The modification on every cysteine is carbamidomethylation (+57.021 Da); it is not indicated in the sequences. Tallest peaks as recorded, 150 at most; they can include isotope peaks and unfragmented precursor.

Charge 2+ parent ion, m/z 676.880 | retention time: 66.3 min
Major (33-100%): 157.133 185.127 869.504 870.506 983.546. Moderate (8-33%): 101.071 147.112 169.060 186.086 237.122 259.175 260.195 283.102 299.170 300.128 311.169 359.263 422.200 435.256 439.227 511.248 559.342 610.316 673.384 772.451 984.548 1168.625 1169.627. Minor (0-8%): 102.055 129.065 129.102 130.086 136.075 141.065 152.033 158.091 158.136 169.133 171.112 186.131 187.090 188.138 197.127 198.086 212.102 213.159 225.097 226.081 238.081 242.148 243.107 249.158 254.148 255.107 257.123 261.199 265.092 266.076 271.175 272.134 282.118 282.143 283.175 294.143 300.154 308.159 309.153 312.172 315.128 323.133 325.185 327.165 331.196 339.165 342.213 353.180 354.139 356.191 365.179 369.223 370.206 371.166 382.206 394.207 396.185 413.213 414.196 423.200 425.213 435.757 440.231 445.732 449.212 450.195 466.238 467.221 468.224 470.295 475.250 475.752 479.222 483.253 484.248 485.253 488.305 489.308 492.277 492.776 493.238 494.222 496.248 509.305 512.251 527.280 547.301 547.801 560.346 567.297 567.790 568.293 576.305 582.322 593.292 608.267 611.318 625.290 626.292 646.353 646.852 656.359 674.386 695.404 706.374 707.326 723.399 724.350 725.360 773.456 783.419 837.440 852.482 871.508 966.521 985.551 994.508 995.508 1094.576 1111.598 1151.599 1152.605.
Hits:
- ALGQNPVNAEVLK (prob. 65%)
- ALGQNPVNAEVIK (prob. 30%)
I/L variants: identical fragment masses.
Fragment annotation for the first candidate:
y1 +K: 147.112
y2 +L: 260.195
y3 +V: 359.263
y4 +E: 488.305
y5 +A: 559.342
y6 +N: 673.384
y7 +V: 772.451
y8 +P: 869.504
y8++: 435.256
y9 +N: 983.546
y9++: 492.277
y10 +Q: 1111.598
y11 +G: 1168.625
b2 +AL: 185.127
b3 +G: 242.148
b4 +Q: 370.206
b5 +N: 484.248
y1-H2O: 129.102
y1-NH3: 130.086
y4-H2O: 470.295
y6-NH3: 656.359
y8-NH3: 852.482
y9-NH3: 966.521
y10-NH3: 1094.576
y10-H2O++: 547.301
y11-NH3: 1151.599
y11-NH3++: 576.305
b4-NH3: 353.180
b5-H2O: 466.238
b5-NH3: 467.221
a2: 157.133
a4: 342.213
internal GQ-CO: 158.091
internal PV-CO: 169.133
internal LG: 171.112
internal GQ: 186.086
internal PV: 197.127
internal NP: 212.102
internal VL: 213.159
internal QN: 243.107
internal AEV-H2O: 282.143
internal LGQ: 299.170
internal GQN: 300.128
internal AEV: 300.154
internal NPV: 311.169
internal NAE: 315.128
internal PVNA: 382.206
internal LGQN: 413.213
internal VNAE: 414.196
internal NPVN: 425.213
internal QNPV: 439.227
internal PVNAE: 511.248
internal PVNAEV: 610.316
imm(Q): 101.071
imm(E): 102.055
a2 isotope: 158.136
b2 isotope: 186.131
internal GQ isotope: 187.090
y2 isotope: 261.199
internal NPV isotope: 312.172
y8++ isotope: 435.757
internal QNPV isotope: 440.231
b5-NH3 isotope: 468.224
b5 isotope: 485.253
y4 isotope: 489.308
y9++ isotope: 492.776
internal PVNAE isotope: 512.251
y10-H2O++ isotope: 547.801
y5 isotope: 560.346
internal PVNAEV isotope: 611.318
y6 isotope: 674.386
y7 isotope: 773.456
y8 isotope: 870.506
y8 2nd isotope: 871.508
y9 isotope: 984.548
y9 2nd isotope: 985.551
y11-NH3 isotope: 1152.605
y11 isotope: 1169.627

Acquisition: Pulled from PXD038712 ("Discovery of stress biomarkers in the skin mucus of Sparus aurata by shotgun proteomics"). Derived from Sparus aurata. Sample conditions: material: skin mucus; treatment: hypoxia. Proteolysis: trypsin. Acquired on Q Exactive.